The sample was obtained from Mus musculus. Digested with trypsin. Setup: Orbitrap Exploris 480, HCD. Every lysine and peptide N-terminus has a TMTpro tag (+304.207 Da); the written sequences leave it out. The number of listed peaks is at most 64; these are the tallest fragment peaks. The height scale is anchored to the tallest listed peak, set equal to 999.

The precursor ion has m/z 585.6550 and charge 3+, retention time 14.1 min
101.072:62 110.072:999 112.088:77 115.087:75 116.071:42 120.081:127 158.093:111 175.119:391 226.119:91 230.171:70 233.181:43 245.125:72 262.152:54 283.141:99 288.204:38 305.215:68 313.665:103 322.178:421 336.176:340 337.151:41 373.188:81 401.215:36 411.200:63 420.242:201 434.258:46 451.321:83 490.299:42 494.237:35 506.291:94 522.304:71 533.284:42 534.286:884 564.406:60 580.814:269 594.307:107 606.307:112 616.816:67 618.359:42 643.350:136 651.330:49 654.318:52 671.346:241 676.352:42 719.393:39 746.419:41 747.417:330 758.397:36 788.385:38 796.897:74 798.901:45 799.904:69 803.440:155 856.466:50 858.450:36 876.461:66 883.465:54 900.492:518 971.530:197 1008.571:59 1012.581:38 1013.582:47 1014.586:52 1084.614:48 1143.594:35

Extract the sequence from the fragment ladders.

Neutral precursor mass: 1753.943 Da, from m/z 585.6550 at charge 3+.

In the y series, reading runs from the C-terminus and begins at water plus a proton (19.018):
y1 175.119: +156.101 = R
y2 288.204: +113.085 = L/I
y4 490.299: +202.095 = a gap, perhaps A + M, or C + V, or T + T
y5 618.359: +128.060 = Q
y6 746.419: +128.060 = Q
y7 803.440: +57.021 = G
y8 900.492: +97.052 = P
y9 971.530: +71.038 = A
y10 1084.614: +113.084 = L/I
Step from the final y ion to the whole peptide (MH+): 670.34 = an unresolved gap

b ladder as read from the N-terminus, with a proton (1.007) as the base:
b1 420.242: +419.235 = D with the terminal +304.21
b2 534.286: +114.044 = N
b3 671.346: +137.060 = H

Partial sequence: DNHLAPGQQ<gap 202.095>LR. Mass does not tell L from I, so L stands for either.

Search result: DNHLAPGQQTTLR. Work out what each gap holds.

202.095: TT, 202.095 by calculation
The peptide's calculated mass is 1753.940 Da.

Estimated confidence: high
Ions assigned:
101.072,immonium Q
110.072,immonium H
112.088,immonium R-NH3
158.093,y1-NH3
175.119,y1
226.119,int(APG)
283.141,int(PGQ)
288.204,y2
305.215,whole tag
336.176,b3++
411.200,int(PGQQ)
420.242,b1
490.299,y4
506.291,a2
534.286,b2
618.359,y5
643.350,a3
654.318,b3-NH3
671.346,b3
746.419,y6
803.440,y7
883.465,y8-NH3
900.492,y8
971.530,y9
1084.614,y10
Likely co-fragmented peptide: SSDGAREPQFISR/3 at m/z 585.31, with y2 262.152, y4 522.304, b3 594.307, b4 651.330, y6 747.417, y7 876.461